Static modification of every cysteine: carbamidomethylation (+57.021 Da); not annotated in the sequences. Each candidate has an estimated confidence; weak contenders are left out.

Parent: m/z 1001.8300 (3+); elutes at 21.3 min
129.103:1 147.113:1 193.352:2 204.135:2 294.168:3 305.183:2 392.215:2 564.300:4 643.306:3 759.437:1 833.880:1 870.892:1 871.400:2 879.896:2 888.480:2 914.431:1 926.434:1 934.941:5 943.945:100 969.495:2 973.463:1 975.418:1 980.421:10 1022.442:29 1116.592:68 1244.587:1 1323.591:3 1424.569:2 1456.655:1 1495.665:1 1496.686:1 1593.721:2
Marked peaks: 147.113 is y1 +K | 204.135 is y2 +G | 305.183 is y3 +T | 392.215 is y4 +S | 564.300 is y6 +TA | 973.463 is y9 +FFD | 1244.587 is y12 +EAA | 1456.655 is y14 +PD | 1593.721 is y15 +H | 943.945 is y17^2 +HR | 129.103 is y1-H2O | 934.941 is y17-H2O^2 | 294.168 is RH internal
Best hit: LSGIGTLDGFRHRHPDEAAFFDTASTGK [fairly confident, 90%]
Formula: C132H199N39O42 | Intensity explained: 48% | Bonds covered: 10 of 27 | Protein's organism: Homo sapiens | Neutral mass: 3002.468 Da

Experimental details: Sample organism: Homo sapiens. Conditions of this sample: material: blood plasma; clinical group: obesity; extract: undepleted plasma digest. Which fragmentation method? HCD.